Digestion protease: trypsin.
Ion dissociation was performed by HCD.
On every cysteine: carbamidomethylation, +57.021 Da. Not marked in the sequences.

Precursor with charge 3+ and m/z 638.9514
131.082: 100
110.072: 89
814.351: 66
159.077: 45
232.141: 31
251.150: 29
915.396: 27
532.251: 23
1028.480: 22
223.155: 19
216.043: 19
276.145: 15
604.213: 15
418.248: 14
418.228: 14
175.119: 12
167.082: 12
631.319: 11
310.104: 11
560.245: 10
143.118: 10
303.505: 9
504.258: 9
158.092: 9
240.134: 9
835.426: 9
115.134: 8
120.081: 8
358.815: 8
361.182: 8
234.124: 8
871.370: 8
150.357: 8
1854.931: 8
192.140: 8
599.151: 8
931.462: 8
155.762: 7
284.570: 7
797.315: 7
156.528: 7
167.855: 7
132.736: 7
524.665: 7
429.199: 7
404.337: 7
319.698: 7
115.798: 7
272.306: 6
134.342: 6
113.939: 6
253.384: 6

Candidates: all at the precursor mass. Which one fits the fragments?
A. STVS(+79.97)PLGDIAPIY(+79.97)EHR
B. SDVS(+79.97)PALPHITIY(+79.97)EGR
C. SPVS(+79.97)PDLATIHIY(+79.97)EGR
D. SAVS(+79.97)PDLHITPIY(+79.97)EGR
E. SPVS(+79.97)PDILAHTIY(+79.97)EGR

Answer: D

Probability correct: 0.98
Peak identities: {"H immonium": 110.072, "a2": 131.082, "y1-NH3": 158.092, "b2": 159.077, "y1": 175.119, "Y(ph) immonium": 216.043, "internal-LH-CO": 223.155, "y2": 232.141, "b3-H2O": 240.134, "internal-LH": 251.150, "y3": 361.182, "y4": 604.213, "y6": 814.351, "y7": 915.396, "y8": 1028.480}